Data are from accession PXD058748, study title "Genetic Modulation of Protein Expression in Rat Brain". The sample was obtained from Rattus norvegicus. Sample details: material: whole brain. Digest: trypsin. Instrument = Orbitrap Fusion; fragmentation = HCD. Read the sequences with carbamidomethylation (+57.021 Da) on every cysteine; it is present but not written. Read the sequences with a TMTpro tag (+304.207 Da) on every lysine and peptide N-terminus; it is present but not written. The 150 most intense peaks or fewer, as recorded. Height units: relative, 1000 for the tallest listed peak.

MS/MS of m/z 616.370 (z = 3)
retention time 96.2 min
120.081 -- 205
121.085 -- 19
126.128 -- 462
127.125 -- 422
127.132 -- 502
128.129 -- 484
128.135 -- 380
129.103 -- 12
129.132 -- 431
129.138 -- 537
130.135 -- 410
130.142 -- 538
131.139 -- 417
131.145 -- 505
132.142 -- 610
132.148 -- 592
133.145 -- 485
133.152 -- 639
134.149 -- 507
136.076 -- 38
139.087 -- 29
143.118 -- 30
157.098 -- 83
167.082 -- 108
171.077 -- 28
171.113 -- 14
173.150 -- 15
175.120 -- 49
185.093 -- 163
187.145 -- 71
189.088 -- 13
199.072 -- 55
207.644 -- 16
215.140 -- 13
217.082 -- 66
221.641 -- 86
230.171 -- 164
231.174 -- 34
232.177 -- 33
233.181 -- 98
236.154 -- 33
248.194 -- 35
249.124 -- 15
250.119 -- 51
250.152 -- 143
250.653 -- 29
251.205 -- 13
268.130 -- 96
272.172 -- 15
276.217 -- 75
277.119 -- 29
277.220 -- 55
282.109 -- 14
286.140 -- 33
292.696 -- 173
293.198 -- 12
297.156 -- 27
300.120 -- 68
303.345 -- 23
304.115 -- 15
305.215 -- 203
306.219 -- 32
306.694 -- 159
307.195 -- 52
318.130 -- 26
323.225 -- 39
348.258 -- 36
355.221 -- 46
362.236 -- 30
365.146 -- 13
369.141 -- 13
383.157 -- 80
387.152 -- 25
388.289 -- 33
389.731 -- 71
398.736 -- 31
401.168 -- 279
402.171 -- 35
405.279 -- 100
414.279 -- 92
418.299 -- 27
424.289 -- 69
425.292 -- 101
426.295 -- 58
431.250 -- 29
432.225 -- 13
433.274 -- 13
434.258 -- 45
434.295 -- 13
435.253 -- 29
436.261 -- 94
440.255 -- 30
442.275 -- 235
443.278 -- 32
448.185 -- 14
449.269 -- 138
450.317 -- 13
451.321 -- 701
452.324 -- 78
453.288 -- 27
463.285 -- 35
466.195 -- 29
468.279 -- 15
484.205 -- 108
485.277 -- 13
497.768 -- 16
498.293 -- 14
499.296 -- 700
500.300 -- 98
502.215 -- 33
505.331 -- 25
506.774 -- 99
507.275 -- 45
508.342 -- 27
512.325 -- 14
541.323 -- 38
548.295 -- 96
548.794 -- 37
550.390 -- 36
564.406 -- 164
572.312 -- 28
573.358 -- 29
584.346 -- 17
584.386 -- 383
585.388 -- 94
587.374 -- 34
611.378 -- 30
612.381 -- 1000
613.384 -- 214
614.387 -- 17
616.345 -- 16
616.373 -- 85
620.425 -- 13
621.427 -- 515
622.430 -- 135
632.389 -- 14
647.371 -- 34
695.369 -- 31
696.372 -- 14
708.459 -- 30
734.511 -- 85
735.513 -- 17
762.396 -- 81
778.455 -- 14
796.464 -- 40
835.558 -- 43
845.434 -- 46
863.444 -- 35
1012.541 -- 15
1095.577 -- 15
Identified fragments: y1 +K at 451.321; y2 +L at 564.406; y3 +G at 621.427; y4 +L at 734.511; y5 +T at 835.558; b1 +H at 442.275; b1(2+) at 221.641; b2 +G at 499.296; b2(2+) at 250.152; b3 +L at 612.381; b3(2+) at 306.694; b4(2+) +P at 355.221; b5 +S at 796.464; b5(2+) at 398.736; b7 +TD at 1012.541; b7(2+) at 506.774; y1-NH3 at 434.295; b5-H2O at 778.455; b5-H2O(2+) at 389.731; b6-H2O(2+) at 440.255; b7-H2O(2+) at 497.768; b8-H2O at 1095.577; b8-H2O(2+) at 548.295; a1 at 414.279; a3 at 584.386; prec(3+) at 616.373; int(GL-CO) at 143.118; int(PS-CO) at 157.098; int(PS-H2O) at 167.082; int(ST-H2O) at 171.077; int(GL) at 171.113; int(PS) at 185.093; int(TL-CO) at 187.145; int(ST) at 189.088; int(TD-H2O) at 199.072; int(TL) at 215.140; int(TD) at 217.082; int(PST-H2O) at 268.130; int(PST) at 286.140; int(TDT-H2O) at 300.120; int(STD) at 304.115; int(TDT) at 318.130; int(PSTD) at 401.168; int(PSTDT) at 502.215; intact tag at 305.215; reporter at 126.128; reporter at 127.125; reporter at 127.132; reporter at 128.129; reporter at 128.135; reporter at 129.132; reporter at 129.138; reporter at 130.135; reporter at 130.142; reporter at 131.139; reporter at 131.145; reporter at 132.142; reporter at 132.148; reporter at 133.145; reporter at 133.152; reporter at 134.149; b2(2+) 13C at 250.653; intact tag 13C at 306.219; b3(2+) 13C at 307.195; int(PSTD) 13C at 402.171; b1 13C at 443.278; y1 13C at 452.324; b2 13C at 500.300; b7(2+) 13C at 507.275; b8-H2O(2+) 13C at 548.794; a3 13C at 585.388; b3 13C at 613.384; b3 13C2 at 614.387; y3 13C at 622.430; y4 13C at 735.513
Peptide: HGLPSTDTLGLK, probability 99%
Modifications: only the fixed ones
Formula: C70[13C]14H141N17[15N]4O24
Calculated mass: 1846.0809 Da
Intensity explained: 83%
Taxon: Rattus norvegicus
Observed mass: 1846.088 Da
Order not fixed by the main ion series: T6-D7